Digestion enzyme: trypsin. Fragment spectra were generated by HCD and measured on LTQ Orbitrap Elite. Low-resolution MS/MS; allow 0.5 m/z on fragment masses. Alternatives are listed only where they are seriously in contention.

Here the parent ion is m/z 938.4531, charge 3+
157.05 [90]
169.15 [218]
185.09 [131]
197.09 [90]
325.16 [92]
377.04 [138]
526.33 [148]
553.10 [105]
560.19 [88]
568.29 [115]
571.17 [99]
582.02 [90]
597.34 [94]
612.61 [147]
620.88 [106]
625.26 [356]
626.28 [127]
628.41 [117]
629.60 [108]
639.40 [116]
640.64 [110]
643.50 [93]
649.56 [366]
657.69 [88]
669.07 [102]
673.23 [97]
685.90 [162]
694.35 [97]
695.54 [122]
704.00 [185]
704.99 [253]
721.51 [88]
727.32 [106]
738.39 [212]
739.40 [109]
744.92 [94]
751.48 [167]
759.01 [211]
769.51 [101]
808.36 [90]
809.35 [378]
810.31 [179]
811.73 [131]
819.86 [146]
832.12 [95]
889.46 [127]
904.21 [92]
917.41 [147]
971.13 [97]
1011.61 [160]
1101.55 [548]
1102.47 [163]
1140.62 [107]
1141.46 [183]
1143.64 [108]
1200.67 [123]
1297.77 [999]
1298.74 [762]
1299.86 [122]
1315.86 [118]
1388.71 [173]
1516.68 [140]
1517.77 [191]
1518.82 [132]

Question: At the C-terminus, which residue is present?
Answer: That is arginine (R).

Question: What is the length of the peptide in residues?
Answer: Its length is 25 residues.

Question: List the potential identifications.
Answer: AISATHIGPYETM(ox)QPVYEAIESYAR
Est. probability: 0.99
Not ruled out: none found

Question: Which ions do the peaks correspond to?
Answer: 625.26 [y_5], 738.39 [y_6], 809.35 [y_7], 1101.55 [y_9], 1200.67 [y_10], 1297.77 [y_11], 649.56 [y_11(2+)], 185.09 [b_2], 694.35 [b_7], 751.48 [b_8], 1011.61 [b_10], 1140.62 [b_11], 1388.71 [b_13], 1516.68 [b_14], 759.01 [b_14(2+)], 325.16 [b_4-H2O], 612.61 [b_12-H2O(2+)], 685.90 [b_13-H2O(2+)], 157.05 [y_1-H2O or a_2], 626.28 [y_5 M+1], 739.40 [y_6 M+1], 810.31 [y_7 M+1], 1102.47 [y_9 M+1], 1298.74 [y_11 M+1]

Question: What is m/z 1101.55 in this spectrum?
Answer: The signal at m/z 1101.55 is annotated y_9: the last 9 residues (YEAIESYAR), charge 1+.

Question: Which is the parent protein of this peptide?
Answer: Transcription activator effector binding (Ccel_3263, B8I0Z6, Ruminiclostridium cellulolyticum), residues 87 to 111.

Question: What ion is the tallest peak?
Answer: m/z 1297.77 is identified as y_11, representing the last 11 residues (PVYEAIESYAR), charge 1+.